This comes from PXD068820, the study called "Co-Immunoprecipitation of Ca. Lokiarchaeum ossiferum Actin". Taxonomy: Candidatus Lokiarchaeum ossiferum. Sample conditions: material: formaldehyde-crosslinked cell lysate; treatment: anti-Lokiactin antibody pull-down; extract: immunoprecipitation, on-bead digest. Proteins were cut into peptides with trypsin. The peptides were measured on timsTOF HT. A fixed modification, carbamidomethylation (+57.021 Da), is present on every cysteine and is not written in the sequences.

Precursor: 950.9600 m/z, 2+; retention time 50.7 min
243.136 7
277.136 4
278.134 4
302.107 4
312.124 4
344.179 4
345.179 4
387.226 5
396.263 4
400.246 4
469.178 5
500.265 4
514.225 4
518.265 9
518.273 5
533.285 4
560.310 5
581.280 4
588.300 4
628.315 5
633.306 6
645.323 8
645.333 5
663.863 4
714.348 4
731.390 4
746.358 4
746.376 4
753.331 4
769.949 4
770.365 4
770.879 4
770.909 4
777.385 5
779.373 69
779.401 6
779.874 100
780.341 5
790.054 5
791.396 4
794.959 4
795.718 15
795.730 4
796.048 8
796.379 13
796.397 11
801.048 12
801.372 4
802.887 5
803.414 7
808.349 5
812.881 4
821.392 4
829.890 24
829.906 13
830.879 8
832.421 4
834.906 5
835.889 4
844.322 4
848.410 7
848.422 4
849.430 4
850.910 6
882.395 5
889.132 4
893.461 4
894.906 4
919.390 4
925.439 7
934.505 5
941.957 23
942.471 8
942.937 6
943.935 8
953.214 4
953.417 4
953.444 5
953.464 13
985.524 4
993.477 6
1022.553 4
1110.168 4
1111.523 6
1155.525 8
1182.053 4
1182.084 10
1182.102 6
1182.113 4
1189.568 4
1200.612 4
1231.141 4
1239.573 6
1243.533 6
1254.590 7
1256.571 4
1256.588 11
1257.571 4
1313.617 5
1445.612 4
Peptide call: IETPFGPSYYLDGTNAR (90%)
Modified residues: none; Calculated monoisotopic mass: 1899.9003 Da; Share of listed intensity explained: 41%; Backbone bonds with an ion: 7 of 16; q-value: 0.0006; Protein: Uncharacterized protein (NEF87_002058, A0ABY6HQJ0); Residues: 203-219; Organism: Candidatus Lokiarchaeum; Order not shown by the fragments: I1-E2, P4-F5, P7-Y10, G13-R17
Fragment matches:
779.874 y14++ isotope
779.373 y14++
829.890 y15++
941.957 parent-H2O++
1256.588 y11
518.265 y5
1155.525 b10
645.323 b6
243.136 b2
633.306 y6
1239.573 y11-NH3
1313.617 y12
560.310 a5
770.365 y14-H2O++
500.265 y5-H2O
746.376 y7
588.300 b5
344.179 b3
821.392 y15-NH3++